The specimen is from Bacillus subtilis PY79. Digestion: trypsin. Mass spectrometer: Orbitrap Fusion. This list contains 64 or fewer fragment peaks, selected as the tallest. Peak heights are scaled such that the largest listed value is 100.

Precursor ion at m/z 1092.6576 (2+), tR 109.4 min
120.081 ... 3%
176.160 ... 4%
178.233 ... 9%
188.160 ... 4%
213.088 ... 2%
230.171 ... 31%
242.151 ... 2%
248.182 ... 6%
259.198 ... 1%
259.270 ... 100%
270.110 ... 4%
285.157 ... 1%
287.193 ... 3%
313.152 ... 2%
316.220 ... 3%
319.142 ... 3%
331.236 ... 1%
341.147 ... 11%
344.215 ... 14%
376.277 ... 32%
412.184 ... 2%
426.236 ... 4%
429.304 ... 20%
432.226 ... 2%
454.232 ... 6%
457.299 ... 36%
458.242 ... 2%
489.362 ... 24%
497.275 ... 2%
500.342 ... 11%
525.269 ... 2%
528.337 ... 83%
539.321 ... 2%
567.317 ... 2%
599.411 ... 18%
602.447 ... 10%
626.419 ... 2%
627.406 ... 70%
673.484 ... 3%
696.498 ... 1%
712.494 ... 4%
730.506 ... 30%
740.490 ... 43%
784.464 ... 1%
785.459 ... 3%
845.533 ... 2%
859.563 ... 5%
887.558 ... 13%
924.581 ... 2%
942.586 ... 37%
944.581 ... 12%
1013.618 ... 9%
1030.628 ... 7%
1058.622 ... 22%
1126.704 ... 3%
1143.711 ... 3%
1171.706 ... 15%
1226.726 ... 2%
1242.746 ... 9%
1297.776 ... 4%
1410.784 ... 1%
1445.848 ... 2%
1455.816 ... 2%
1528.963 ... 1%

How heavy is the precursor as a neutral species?
2183.301 Da, calculated as (m/z − 1.00728) × 2.

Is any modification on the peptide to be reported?
Yes, report a TMT 6/10/11-plex tag on the N-terminus and a TMT 6/10/11-plex tag on K18.

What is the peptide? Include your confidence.
  [TMT6plex]-GGLAVLFGNLAPDGAIIK[TMT6plex], probability 0.99

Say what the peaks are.
120.08 F immonium
213.09 internal PD
230.17 whole tag
242.15 internal GLA
259.20 a1
270.11 internal PDG
285.16 internal GNL
287.19 b1
316.22 a2
319.14 internal FGN
341.15 internal APDG
344.22 b2
376.28 y1
429.30 a3
432.23 internal LFGN
454.23 internal PDGAI
457.30 b3
489.36 y2
500.34 a4
528.34 b4
567.32 internal PDGAII
599.41 a5
602.45 y3
627.41 b5
673.48 y4
712.49 a6
730.51 y5
740.49 b6
845.53 y6
859.56 a7
887.56 b7
924.58 y7-18
942.59 y7
944.58 b8
1013.62 y8
1030.63 a9
1058.62 b9
1126.70 y9
1143.71 a10
1171.71 b10
1242.75 b11
1297.78 y11

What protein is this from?
Dihydroxy-acid dehydratase (ilvD, P51785), residues 376 to 393.

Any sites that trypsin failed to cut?
Zero missed sites.